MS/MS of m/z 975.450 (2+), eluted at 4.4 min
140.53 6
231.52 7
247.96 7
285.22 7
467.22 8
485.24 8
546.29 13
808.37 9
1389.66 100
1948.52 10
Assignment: AGVDSMPGGGAEIFDEEIR - 0.60
Observed mass: 1948.885 Da
Marked peaks:
140.53 6 none
231.52 7 none
247.96 7 none
285.22 7 none
467.22 8 none
485.24 8 none
546.29 13 y4
808.37 9 y6
1389.66 100 y13
1948.52 10 none

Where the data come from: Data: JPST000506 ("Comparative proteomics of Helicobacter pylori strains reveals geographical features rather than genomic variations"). The sample: organism: Helicobacter pylori. The protease used was trypsin.